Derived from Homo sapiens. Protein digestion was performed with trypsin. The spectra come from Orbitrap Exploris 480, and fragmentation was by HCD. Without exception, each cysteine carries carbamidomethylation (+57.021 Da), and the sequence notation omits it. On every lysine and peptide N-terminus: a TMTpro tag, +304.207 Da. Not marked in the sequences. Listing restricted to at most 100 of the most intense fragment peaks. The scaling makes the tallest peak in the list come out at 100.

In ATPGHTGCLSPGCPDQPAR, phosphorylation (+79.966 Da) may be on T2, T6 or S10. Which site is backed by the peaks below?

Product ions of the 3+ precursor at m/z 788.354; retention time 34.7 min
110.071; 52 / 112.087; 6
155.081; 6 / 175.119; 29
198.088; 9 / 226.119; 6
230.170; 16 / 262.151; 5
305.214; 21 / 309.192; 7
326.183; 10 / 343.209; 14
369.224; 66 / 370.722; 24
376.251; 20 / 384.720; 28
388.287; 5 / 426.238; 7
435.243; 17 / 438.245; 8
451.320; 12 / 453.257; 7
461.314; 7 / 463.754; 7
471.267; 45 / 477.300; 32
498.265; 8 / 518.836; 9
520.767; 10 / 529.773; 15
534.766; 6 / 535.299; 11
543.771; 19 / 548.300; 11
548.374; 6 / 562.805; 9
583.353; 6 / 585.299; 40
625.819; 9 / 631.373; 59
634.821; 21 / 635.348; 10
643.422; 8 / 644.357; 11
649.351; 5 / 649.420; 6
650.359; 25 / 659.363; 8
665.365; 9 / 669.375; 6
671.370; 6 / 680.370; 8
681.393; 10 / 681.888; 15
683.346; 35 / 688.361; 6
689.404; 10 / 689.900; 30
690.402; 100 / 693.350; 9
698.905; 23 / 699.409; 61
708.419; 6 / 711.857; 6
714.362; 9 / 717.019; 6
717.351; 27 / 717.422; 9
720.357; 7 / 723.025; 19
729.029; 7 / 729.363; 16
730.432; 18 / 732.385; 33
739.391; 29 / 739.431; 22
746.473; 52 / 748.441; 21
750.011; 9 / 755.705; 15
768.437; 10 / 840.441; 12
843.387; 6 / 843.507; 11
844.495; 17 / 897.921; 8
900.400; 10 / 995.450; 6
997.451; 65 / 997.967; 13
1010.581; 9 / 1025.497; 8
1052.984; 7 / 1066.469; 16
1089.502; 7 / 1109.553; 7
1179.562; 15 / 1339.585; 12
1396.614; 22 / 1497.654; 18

Ion evidence (b_6²⁺ at 435.243, b_7²⁺ at 463.754 and b_8²⁺ at 543.771) fits S10, not T6. The assignment to S10 agrees with b_5²⁺ at 384.720, b_2 at 477.300 and b_4 at 631.373, while the assignment to T2 does not. The modification sits at S10, so the peptide is ATPGHTGCLS[Phospho]PGCPDQPAR.

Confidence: 90%
What each peak is: 175.12: y_1, 343.21: y_3, 471.27: y_4, 683.35: y_6, 900.40: y_8, 997.45: y_9, 376.25: b_1, 477.30: b_2, 631.37: b_4, 768.44: b_5, 384.72: b_5²⁺, 435.24: b_6²⁺, 463.75: b_7²⁺, 543.77: b_8²⁺, 326.18: y_3-NH3, 453.26: y_4-H2O, 1066.47: y_10-H3PO4, 1179.56: y_11-H3PO4, 1339.59: y_12-H3PO4, 1396.61: y_13-H3PO4, 1497.65: y_14-H3PO4, 426.24: b_6-H2O²⁺, 534.77: b_8-H2O²⁺, 634.82: b_10-H3PO4²⁺, 711.86: b_12-H3PO4²⁺, 897.92: b_15-H3PO4²⁺, 755.71: parent-H3PO4³⁺, 110.07: imm. H, 112.09: imm. R-NH3, 305.21: whole tag